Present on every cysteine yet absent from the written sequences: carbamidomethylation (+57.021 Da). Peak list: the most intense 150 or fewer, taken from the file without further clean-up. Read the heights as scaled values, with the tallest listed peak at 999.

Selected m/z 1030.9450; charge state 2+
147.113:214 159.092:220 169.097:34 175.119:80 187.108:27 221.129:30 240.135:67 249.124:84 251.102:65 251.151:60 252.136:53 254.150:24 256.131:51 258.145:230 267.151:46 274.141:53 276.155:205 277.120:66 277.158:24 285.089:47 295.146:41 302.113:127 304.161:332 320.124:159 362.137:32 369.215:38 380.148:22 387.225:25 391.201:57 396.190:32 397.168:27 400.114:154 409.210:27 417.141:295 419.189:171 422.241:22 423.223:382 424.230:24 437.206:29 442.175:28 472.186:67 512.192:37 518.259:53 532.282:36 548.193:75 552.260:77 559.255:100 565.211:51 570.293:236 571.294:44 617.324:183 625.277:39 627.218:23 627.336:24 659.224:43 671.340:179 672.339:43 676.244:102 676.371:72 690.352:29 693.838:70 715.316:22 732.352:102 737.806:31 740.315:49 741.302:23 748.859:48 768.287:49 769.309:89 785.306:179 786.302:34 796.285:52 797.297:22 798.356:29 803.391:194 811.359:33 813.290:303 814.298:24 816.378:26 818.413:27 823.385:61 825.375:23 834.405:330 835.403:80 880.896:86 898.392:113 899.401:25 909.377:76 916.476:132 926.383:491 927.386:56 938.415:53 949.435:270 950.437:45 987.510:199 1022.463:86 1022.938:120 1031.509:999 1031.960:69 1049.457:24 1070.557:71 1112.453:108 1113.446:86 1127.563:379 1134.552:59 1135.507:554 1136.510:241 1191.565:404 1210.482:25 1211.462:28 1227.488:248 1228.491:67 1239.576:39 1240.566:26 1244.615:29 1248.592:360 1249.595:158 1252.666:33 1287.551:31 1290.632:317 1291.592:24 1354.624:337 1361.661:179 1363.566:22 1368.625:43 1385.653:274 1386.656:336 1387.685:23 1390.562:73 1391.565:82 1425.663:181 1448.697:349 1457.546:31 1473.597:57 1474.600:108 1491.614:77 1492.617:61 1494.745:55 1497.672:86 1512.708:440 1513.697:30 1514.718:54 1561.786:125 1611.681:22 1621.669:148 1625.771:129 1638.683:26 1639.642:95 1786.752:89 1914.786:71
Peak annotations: y1 (147.113), y2 (276.155), y3 (423.223), y4 (570.293), y5 (671.340), y6 (834.405), y7 (949.435), y8 (1135.507), y9 (1248.592), y10 (1385.653), b2 (302.113), b3 (417.141), b5 (676.244), b6 (813.290), b7 (926.383), b8 (1112.453), b9 (1227.488), b10 (1390.562), b11 (1491.614), b12 (1638.683), b14 (1914.786), y2-H2O (258.145), y8-H2O++ (559.255), y10-NH3 (1368.625), b5-NH3 (659.224), b6-NH3 (796.285), b11-H2O (1473.597), a6 (785.306), a7 (898.392), internal TF-CO (221.129), internal TF (249.124), internal HL (251.151), internal FF-CO (267.151), internal FE (277.120), internal FF (295.146), internal DYT-H2O (362.137), internal DYT (380.148), internal TFF (396.190), internal MQH (397.168), internal DMQH (512.192), internal HLWD (552.260), imm(W) (159.092), y2 13C (277.158), y3 13C (424.230), y4 13C (571.294), y5 13C (672.339), a6 13C (786.302), b6 13C (814.298), y6 13C (835.403), a7 13C (899.401), b7 13C (927.386), y7 13C (950.437), y8 13C (1136.510), b9 13C (1228.491), y9 13C (1249.595), y10 13C (1386.656), b10 13C (1391.565), b11 13C (1492.617)
Best candidate: WDDMQHLWDYTFFEK
How sure: confident, 99%
Mods: none | Intensity explained: 47% | Cleavages seen: 12 of 14 | From protein: Actin-related protein 2 (SMACR_06923, A0A8S8ZVW7) | Organism: Sordaria macrospora
Probably mixed in: YSSVLSAYGM[+15.9949]ALADVVDER, charge 2, m/z 1031.49; its peaks: y1 (175.119), b2 (251.102), y2 (304.161), y3 (419.189), b4 (437.206), y4 (518.259), y5 (617.324), y6 (732.352), y7 (803.391), y8 (916.476), y9 (987.510), y10 (1134.552), y11 (1191.565), y12 (1354.624), y13 (1425.663), y14 (1512.708)

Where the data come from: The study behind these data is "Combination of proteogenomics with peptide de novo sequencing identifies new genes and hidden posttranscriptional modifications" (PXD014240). The sample is from Sordaria macrospora. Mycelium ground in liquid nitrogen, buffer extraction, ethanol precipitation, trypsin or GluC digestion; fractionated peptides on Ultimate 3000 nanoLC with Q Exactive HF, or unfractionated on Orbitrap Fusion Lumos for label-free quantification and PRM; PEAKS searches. Conditions of this sample: strain: R19027 (wild type); genotype: wild type; genome: PRJNA391581; material: mycelium; time: 7 days; medium: BMM liquid medium; method: trypsin digestion, pH 8. Proteins were cut into peptides with trypsin.